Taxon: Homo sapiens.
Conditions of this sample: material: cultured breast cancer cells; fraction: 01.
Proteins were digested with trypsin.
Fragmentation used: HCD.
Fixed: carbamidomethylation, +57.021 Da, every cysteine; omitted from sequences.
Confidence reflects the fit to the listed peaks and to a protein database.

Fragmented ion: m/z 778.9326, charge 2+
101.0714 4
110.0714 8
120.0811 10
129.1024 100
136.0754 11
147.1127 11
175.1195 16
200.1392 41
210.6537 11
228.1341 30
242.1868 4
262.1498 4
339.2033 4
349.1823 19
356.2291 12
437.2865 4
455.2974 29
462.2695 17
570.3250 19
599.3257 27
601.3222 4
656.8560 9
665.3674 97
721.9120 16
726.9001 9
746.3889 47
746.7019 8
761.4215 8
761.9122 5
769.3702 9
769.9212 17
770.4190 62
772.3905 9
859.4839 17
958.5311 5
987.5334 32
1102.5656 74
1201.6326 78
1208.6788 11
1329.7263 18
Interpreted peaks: y1 175.1195, y2 262.1498, y3 349.1823, y4 462.2695, y5 599.3257, y6 746.3889, y7 859.4839, y8 987.5334, y9 1102.5656, y10 1201.6326, y10^2 601.3222, y11 1329.7263, y11^2 665.3674, y12^2 721.9120, b2 228.1341, b3 356.2291, b4 455.2974, b5 570.3250, b8 958.5311, b10 1208.6788, y11-17^2 656.8560, b3-17 339.2033, b4-18 437.2865, a2 200.1392, prec-18^2 769.9212, prec-17^2 770.4190, internal LK 242.1868, immonium Q 101.0714, immonium H 110.0714, immonium F 120.0811
First choice: NLKVDQLFHLSSR
Match probability: 0.99
Alternatives: none close
Chemical formula: C69H113N21O20
Monoisotopic mass: 1555.8471 Da
Share of listed intensity explained: 80%
Bonds covered: 12 of 12
Organism: Homo sapiens
Measured neutral mass: 1555.851 Da
Order taken from the database: none